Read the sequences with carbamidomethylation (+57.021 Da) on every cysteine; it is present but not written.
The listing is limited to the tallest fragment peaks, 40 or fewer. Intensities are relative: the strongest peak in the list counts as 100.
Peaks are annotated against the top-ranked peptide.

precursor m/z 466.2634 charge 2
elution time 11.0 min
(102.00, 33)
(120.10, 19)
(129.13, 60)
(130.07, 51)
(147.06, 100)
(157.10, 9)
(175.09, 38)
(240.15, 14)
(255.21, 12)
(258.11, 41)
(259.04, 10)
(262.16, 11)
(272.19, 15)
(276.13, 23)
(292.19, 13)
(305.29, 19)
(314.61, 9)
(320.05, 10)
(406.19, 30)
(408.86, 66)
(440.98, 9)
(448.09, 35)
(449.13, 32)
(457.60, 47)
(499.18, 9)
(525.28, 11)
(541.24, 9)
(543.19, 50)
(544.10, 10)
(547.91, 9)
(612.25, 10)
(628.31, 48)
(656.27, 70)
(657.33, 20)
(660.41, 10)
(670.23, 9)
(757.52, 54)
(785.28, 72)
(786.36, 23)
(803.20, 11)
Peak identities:
* 129.13 = y1-H2O
* 147.06 = y1
* 272.19 = b2 or b5^2
* 276.13 = y2
* 408.86 = y7^2
* 525.28 = b5-H2O
* 543.19 = b5
* 544.10 = b5+i
* 656.27 = b6
* 657.33 = b6+i
* 660.41 = y6
* 785.28 = b7
* 786.36 = b7+i
Best candidate: DRIGTLEK
Assignment confidence: 0.98
Monoisotopic mass: 930.5134 Da; Precursor error: -1.3 ppm; Matched intensity: 47%; Bonds covered: 5 of 7; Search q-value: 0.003; Taxon: Homo sapiens; Residues the ladder does not order: I3-T5

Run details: The study's record names Homo sapiens and Human coronavirus OC43. Experimental condition: strain: HEK293; material: cells. Protein cleavage by trypsin. Fragmentation: HCD; instrument: Orbitrap Fusion Lumos. Fragment masses are of low resolution, good to about 0.5 m/z.